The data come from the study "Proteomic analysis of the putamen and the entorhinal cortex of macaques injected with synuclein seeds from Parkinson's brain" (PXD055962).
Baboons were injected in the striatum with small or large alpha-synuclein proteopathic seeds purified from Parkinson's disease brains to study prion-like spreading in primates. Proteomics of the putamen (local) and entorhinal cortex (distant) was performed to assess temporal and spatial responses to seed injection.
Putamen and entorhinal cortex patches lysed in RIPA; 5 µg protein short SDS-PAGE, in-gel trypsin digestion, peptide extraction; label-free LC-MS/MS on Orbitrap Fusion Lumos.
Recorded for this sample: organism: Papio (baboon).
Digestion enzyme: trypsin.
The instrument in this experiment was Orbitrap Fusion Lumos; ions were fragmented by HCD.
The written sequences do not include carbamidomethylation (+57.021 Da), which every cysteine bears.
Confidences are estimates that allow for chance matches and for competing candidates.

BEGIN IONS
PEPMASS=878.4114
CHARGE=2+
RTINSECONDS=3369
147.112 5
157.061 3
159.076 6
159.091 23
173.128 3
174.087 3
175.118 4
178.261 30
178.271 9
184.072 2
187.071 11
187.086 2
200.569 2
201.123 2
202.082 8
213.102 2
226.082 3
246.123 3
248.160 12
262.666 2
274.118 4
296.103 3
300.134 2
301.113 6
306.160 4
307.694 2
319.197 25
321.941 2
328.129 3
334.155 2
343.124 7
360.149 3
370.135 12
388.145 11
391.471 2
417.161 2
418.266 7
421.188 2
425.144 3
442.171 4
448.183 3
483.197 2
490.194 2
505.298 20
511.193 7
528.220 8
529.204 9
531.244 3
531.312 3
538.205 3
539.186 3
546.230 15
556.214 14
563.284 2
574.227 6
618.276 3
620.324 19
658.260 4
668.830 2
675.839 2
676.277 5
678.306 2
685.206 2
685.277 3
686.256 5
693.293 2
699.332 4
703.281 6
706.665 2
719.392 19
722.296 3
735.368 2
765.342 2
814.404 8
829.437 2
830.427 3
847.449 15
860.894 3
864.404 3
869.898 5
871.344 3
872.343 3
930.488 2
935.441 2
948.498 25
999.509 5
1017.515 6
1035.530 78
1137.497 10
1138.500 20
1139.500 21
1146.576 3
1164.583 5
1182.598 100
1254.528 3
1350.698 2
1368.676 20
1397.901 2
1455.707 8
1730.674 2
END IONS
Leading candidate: GENSWFSTQVDSVATK
Conf.: 99%
PTMs: none
Elemental formula: C76H114N20O28
Protein: Amino acid transporter heavy chain SLC3A2 (SLC3A2, A0A2I3N0V4)
Residues: 284-299
Order not fixed by the main ion series: G1-E2
Interpreted peaks: y_11 1182.598 | y_10 1035.530 | y_9 948.498 | y_3 319.197 | immonium W 159.091 | y_12 1368.676 | y_5 505.298 | y_7 719.392 | y_6 620.324 | a_5 546.230 | y_8 847.449 | b_5-H2O 556.214 | y_2 248.160 | b_4-H2O 370.135 | b_2 187.071 | b_4 388.145 | y_13 1455.707 | NS internal 202.082 | y_4 418.266 | y_10-H2O 1017.515 | a_2 159.076 | b_3 301.113 | b_5 574.227 | b_6-H2O 703.281 | y_11-H2O 1164.583 | p-NH3(2+) 869.898 | y_1 147.112 | SW internal 274.118 | WF-CO internal 306.160 | y_8-NH3 830.427 | SW-CO internal 246.123 | a_4 360.149 | NS-CO internal 174.087 | y_8-H2O 829.437 | WF internal 334.155 | SWF internal 421.188 | NS-H2O internal 184.072 | y_12-H2O(2+) 675.839 | y_9-H2O 930.488